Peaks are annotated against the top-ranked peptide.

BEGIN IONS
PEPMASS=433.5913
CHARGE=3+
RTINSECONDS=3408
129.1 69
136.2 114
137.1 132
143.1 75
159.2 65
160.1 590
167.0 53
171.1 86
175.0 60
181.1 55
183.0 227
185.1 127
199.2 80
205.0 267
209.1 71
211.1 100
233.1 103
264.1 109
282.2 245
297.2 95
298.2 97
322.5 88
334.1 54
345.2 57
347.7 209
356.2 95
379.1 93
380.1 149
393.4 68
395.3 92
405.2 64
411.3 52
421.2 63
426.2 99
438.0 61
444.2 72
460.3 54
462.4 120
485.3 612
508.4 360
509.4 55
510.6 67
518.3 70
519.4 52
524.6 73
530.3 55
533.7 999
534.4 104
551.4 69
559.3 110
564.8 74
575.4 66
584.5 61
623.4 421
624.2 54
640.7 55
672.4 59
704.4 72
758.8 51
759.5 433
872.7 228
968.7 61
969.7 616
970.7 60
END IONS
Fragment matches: y1 at 185.1, b2 at 233.1, y2 at 282.2, y6(2+) at 380.1, y3 at 395.3, y8(2+) at 485.3, y4 at 508.4, y9(2+) at 533.7, y10-H2O(2+) at 575.4, y10(2+) at 584.5, y5 at 623.4, y5+i at 624.2, y6 at 759.5, y7 at 872.7, y8 at 969.7, y8+i at 970.7
Top candidate: MTPPIK(+8.01)DLLPR(+10.01)
Reliability: 99%
Molecular formula: C46[13C]12H101N9[15N]6O15S; Precursor error: -2.0 ppm; Backbone bonds with an ion: 10 of 10; Taxon: Homo sapiens; Order not shown by the fragments: none

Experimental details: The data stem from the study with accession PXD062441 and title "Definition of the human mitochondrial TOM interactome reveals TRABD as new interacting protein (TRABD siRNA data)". Organism(s): Homo sapiens. The sample was digested using trypsin. Instrument = Orbitrap Ascend; fragmentation = HCD. Fragment tolerance: 0.5 m/z.